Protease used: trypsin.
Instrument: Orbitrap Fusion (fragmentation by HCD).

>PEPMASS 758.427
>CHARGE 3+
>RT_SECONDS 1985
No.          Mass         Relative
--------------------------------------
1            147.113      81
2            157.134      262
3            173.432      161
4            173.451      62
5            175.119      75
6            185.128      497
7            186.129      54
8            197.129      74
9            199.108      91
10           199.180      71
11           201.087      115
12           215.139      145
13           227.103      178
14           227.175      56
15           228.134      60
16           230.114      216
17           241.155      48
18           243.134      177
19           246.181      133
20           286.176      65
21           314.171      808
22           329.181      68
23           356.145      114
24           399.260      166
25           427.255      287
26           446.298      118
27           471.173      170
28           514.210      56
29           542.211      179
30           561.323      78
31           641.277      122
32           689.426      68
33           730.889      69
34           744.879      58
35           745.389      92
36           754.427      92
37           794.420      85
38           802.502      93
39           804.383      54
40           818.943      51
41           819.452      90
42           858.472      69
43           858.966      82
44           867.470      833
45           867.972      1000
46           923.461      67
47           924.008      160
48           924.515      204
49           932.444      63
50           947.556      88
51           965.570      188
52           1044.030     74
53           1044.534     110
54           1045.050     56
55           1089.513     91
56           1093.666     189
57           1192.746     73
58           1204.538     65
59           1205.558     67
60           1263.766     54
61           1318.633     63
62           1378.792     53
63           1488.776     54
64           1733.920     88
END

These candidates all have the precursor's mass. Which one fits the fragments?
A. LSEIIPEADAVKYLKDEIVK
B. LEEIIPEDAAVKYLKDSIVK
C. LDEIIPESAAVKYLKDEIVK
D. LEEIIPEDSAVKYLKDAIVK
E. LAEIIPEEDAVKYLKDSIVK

Answer: E, LAEIIPEEDAVKYLKDSIVK. b and y ions matched: 2 for A, 11 for B, 2 for C, 3 for D and 18 for E.

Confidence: firm, 99%
Fragment matches: 147.113 = y1; 157.134 = a2; 185.128 = b2; 186.129 = b2 13C; 199.108 = int(PE-CO); 199.180 = int(II-CO); 201.087 = int(AE); 215.139 = y4-NH3++; 227.103 = int(PE); 227.175 = int(II); 243.134 = int(EI); 246.181 = y2; 286.176 = a3; 314.171 = b3; 356.145 = int(PEE); 399.260 = a4; 427.255 = b4; 446.298 = y4; 471.173 = int(PEED); 542.211 = int(PEEDA); 561.323 = y5; 641.277 = int(PEEDAV); 689.426 = y6; 754.427 = y13++; 802.502 = y7; 818.943 = y14++; 858.472 = y15-H2O++; 867.470 = y15++; 867.972 = y15++ 13C; 924.008 = y16++; 924.515 = y16++ 13C; 947.556 = y8-H2O; 965.570 = y8; 1093.666 = y9; 1263.766 = y11; 1378.792 = y12; 1733.920 = y15